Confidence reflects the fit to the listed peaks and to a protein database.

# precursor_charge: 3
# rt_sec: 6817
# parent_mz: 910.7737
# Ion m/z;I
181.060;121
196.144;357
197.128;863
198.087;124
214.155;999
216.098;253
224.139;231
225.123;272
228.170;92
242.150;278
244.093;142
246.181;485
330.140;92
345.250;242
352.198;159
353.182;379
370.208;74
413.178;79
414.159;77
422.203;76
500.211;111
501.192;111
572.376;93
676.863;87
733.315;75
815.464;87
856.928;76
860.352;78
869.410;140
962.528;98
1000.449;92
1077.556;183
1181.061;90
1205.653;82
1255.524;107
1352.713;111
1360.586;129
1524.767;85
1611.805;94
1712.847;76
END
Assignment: QIQSTNSQMTSGDFKDFNENIVVK (prob. 0.99)
Chemical formula: C116H184N32O42S
Calculated monoisotopic mass: 2729.2967 Da
Mass error: +1.0 ppm
Share of listed intensity explained: 72%
From protein: AcrB/AcrD/AcrF family protein (CT2047, Q8KAV4)
Organism: Chlorobaculum tepidum
Order not shown by the fragments: Q1-I2, S4-M9, G12-D13, N18-E19, N20-I21, V23-K24
Ion assignments:
198.09: internal-QS-H2O
214.16: a2
216.10: internal-QS
224.14: b2-H2O
225.12: b2-NH3
228.17: y2-H2O
242.15: b2
244.09: internal-NE
246.18: y2
330.14: internal-NSQ
345.25: y3
352.20: b3-H2O
353.18: b3-NH3
370.21: b3
572.38: y5
676.86: y11++
815.46: y7
856.93: y15++
869.41: b8-H2O
962.53: y8
1000.45: b9-H2O
1077.56: y9
1181.06: y21++
1205.65: y10
1352.71: y11
1360.59: b13-H2O
1524.77: y13
1611.81: y14
1712.85: y15

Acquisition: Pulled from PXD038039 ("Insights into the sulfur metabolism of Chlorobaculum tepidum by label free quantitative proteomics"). The biological material was derived from Chlorobaculum tepidum TLS. Protease for the digest: trypsin. Fragmentation | HCD.